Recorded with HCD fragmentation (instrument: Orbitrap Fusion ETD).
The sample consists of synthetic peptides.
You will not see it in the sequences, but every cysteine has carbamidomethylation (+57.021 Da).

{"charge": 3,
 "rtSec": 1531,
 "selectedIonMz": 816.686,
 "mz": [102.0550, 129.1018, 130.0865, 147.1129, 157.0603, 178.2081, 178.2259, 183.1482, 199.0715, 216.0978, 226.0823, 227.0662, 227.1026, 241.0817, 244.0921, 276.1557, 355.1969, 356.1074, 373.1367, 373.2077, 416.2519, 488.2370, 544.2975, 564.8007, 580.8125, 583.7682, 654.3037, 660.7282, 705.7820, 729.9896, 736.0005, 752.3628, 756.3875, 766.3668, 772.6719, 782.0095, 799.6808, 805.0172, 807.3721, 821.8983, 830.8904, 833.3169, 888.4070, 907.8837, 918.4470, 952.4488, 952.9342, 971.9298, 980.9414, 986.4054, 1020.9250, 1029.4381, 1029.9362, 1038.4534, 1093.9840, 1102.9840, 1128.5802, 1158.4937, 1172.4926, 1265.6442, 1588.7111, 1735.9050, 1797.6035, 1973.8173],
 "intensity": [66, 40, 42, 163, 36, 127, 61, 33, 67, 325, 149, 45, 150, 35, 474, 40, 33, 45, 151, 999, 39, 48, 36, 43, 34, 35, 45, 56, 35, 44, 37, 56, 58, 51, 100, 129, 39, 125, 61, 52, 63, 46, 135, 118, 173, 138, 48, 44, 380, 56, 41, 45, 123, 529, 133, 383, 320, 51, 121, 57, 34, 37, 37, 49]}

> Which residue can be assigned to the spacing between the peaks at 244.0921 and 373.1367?
Gap: 129.0446 | Match: glutamate (E) | Residue mass: 129.0426

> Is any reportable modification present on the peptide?
Modifications to report: none.

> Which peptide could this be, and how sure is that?
#1 NEEDGGADEHEHPLTSELDPEK [high, 99%]

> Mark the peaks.
102.0550 is E immonium; 129.1018 is y1-H2O; 130.0865 is y1-NH3; 147.1129 is y1; 216.0978 is a2; 226.0823 is b2-H2O; 227.0662 is b2-NH3; 227.1026 is int(PE); 244.0921 is b2; 276.1557 is y2; 355.1969 is y3-H2O; 356.1074 is b3-NH3; 373.1367 is b3; 373.2077 is y3; 488.2370 is y4; 564.8007 is y10^2; 660.7282 is b12^2; 766.3668 is y13^2; 821.8983 is y14-H2O^2; 830.8904 is y14^2; 888.4070 is y15^2; 918.4470 is y8; 952.4488 is y17^2; 971.9298 is b18-H2O^2; 1029.4381 is b19-H2O^2; 1029.9362 is b19-NH3^2; 1038.4534 is b19^2; 1093.9840 is y20-H2O^2; 1102.9840 is y20^2; 1128.5802 is y10; 1158.4937 is y21-H2O^2; 1265.6442 is y11

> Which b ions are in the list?
b2, b3, b12 and b19.

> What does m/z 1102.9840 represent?
At m/z 1102.9840: y20^2, corresponding to the last 20 residues (EDGGADEHEHPLTSELDPEK), charge 2+.

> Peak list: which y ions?
y1, y2, y3, y4, y8, y10, y11, y13, y14, y15, y17 and y20.

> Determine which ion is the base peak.
The signal at m/z 373.2077 corresponds to y3, namely the last 3 residues (PEK), charge 1+.